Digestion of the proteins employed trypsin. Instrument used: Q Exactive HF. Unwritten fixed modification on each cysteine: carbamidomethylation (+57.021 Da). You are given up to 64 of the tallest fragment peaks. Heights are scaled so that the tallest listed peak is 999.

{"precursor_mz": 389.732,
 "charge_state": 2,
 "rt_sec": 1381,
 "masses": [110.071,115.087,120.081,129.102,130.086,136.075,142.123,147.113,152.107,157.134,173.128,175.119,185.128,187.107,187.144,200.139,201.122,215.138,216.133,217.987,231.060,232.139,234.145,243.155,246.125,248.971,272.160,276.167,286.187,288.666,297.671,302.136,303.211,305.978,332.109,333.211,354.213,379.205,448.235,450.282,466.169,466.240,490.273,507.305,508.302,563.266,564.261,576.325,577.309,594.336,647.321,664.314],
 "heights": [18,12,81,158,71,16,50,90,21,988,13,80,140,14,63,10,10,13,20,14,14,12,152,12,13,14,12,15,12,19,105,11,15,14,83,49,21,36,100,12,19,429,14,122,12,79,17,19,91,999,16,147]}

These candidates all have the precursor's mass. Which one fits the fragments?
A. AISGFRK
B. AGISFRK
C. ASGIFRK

Answer: A, AISGFRK. Counting the matched b and y ions gives 9 for A, 4 for B and 4 for C.

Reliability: high
Matched peaks: [(594.336, "y5"), (157.134, "a2"), (129.102, "y1-18"), (185.128, "b2"), (507.305, "y4"), (297.671, "y5^2+"), (577.309, "y5-17"), (147.113, "y1"), (120.081, "imm. F"), (130.086, "y1-17"), (354.213, "y6^2+"), (288.666, "y5-18^2+"), (576.325, "y5-18"), (303.211, "y2"), (490.273, "y4-17"), (173.128, "int(IS-28)"), (286.187, "y2-17"), (272.160, "b3"), (450.282, "y3"), (201.122, "int(IS)")]